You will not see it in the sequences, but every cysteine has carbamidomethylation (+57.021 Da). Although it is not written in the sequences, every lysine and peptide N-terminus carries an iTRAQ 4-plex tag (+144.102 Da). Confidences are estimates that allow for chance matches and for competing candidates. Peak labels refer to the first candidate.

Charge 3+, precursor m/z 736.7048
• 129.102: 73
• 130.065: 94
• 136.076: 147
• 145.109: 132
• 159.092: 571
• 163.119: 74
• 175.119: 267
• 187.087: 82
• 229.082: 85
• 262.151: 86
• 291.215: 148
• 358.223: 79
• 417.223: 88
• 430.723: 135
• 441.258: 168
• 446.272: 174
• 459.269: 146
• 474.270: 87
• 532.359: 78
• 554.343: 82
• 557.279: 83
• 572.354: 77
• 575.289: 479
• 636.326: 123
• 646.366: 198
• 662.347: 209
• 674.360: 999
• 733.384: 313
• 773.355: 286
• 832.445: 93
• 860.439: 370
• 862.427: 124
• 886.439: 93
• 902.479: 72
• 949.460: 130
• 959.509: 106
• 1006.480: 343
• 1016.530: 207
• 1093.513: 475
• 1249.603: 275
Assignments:
| m/z | ion |
|---|---|
| 175.119 | y1 |
| 262.151 | y2 |
| 446.272 | y4 |
| 662.347 | y6 |
| 733.384 | y7 |
| 862.427 | y8 |
| 949.460 | y9 |
| 1006.480 | y10 |
| 1093.513 | y11 |
| 1249.603 | y13 |
| 417.223 | b3 |
| 575.289 | b5 |
| 674.360 | b6 |
| 860.439 | b7 |
| 959.509 | b8 |
| 1016.530 | b9 |
| 557.279 | b5-H2O |
| 646.366 | a6 |
| 832.445 | a7 |
| 159.092 | imm. W |
| 145.109 | cleaved tag |
Top candidate: GTNTGVWVGVSGSEASEALSR
Posterior probability: 0.99
PTMs: only the fixed ones
Elemental formula: C90[13C]3H150N27[15N]O34
Mass error: -0.7 ppm
Explained intensity: 73%
Bonds covered: 15 of 20
Protein's organism: Mus musculus
Order not fixed by the main ion series: G1-N3, T4-G5, S16-E17, A18-L19

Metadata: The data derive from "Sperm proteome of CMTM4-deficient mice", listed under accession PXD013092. The sample comes from Mus musculus. Sample details: material: sperm; itraq mix: Cmtm4 knockout and wild type. Protease: trypsin. Tandem mass spectra were obtained on Q Exactive.